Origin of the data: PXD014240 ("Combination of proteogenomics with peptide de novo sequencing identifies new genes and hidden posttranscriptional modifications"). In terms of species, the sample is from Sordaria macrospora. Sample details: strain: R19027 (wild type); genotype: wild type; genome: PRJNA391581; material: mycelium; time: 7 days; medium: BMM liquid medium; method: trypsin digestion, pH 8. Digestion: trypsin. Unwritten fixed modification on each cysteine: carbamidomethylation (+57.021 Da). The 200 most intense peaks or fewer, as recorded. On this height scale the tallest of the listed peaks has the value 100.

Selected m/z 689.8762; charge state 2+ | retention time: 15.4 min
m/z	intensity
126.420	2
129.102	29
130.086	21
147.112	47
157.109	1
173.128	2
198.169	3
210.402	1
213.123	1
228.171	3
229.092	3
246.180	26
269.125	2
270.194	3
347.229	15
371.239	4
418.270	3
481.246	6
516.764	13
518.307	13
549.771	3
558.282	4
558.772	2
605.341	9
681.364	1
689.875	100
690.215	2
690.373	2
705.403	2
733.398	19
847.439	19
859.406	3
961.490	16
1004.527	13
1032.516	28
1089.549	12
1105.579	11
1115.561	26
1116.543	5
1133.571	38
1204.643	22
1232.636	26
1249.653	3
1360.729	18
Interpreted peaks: 147.112 y1+; 246.180 y2+; 347.229 y3+; 418.270 y4+; 270.194 b2+; 371.239 b3+; 518.307 b4+; 605.341 b5+; 733.398 b6+; 847.439 b7+; 961.490 b8+; 481.246 b8++; 1032.516 b9+; 516.764 b9++; 1133.571 b10+; 1232.636 b11+; 129.102 y1-H2O+; 130.086 y1-NH3+; 228.171 y2-H2O+; 1204.643 y11-H2O+; 1115.561 b10-H2O+; 1116.543 b10-NH3+; 558.282 b10-H2O++; 558.772 b10-NH3++; 705.403 a6+; 1004.527 a9+; 1105.579 a10+; 681.364 prec-NH3++; 689.875 prec++; 229.092 int. NN; 690.373 prec++ M+1
Match: RLTFSQNNATVK, near certain
Formula: C59H99N19O19
Mass error: +1.0 ppm
Matched intensity: 91%
From protein: Ketoreductase domain-containing protein (SMACR_03060, A0A8S8ZTY6)
Neutral mass: 1377.738 Da
Stretches of unproven order: R1-L2